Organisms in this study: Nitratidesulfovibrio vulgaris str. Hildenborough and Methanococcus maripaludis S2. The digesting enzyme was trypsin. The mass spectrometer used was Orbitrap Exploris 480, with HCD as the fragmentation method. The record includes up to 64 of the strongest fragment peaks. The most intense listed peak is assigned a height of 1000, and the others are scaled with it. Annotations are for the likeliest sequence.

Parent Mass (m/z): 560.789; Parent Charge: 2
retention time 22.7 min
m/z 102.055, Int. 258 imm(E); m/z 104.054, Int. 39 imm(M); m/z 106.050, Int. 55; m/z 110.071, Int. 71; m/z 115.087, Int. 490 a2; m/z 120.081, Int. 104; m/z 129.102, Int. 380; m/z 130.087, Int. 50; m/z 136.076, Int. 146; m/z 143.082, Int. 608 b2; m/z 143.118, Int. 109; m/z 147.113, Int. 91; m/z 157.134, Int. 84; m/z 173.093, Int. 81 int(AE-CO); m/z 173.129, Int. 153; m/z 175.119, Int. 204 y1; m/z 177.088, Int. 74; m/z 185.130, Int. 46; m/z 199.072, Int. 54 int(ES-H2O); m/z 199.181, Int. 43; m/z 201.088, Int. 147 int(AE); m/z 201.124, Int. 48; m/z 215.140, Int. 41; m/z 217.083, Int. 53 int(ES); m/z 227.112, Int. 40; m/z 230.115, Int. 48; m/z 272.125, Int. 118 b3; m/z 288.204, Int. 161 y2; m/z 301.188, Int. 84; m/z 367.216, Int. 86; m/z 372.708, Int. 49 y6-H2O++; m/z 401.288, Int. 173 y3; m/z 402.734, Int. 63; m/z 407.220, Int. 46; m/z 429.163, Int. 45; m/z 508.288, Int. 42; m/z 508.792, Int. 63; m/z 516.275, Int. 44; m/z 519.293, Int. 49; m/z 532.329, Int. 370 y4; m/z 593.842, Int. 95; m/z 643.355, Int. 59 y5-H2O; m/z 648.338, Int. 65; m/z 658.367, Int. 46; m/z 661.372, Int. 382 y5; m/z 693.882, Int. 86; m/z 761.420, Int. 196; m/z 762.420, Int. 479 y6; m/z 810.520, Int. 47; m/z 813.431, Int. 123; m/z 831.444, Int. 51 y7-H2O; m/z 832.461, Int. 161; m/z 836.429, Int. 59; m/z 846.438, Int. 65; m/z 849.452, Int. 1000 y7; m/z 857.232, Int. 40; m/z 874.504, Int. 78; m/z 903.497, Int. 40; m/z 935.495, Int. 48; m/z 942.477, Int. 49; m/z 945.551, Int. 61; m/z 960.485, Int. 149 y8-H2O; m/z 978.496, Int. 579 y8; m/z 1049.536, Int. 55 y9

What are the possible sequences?
1) AAESTEMLLR, 0.99

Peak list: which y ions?
y1, y2, y3, y4, y5, y6, y7, y8 and y9.